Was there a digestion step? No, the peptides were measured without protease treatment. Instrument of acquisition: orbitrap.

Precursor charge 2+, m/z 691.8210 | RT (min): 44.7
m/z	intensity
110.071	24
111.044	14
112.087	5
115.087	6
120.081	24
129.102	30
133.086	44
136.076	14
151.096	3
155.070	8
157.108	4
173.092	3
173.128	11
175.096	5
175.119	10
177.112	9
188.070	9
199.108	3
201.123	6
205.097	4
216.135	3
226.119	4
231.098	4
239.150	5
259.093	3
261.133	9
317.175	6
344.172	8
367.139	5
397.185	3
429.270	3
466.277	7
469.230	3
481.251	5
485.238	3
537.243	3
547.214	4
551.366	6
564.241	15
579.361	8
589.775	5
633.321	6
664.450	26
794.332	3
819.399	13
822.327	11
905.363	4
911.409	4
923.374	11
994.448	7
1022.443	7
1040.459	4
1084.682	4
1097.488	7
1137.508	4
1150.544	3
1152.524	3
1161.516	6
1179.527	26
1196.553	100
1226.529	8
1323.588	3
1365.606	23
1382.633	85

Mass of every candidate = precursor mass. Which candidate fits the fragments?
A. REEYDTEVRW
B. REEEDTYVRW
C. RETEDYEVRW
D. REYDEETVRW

(D)
Matching the b and y ions to the spectrum gives 7 for A, 6 for B, 7 for C and 9 for D.

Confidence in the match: secure
Fragment matches:
mz,ion
112.087,imm(R-NH3)
136.076,imm(Y)
205.097,y(1)
344.172,y(2)-NH3
547.214,b(4)-NH3
564.241,b(4)
589.775,b(9) 2+
794.332,a(6)
819.399,y(6)
822.327,b(6)
905.363,b(7)-H2O
923.374,b(7)
994.448,a(8)
1022.443,b(8)
1097.488,y(8)
1161.516,b(9)-NH3
1226.529,y(9)
1382.633,prec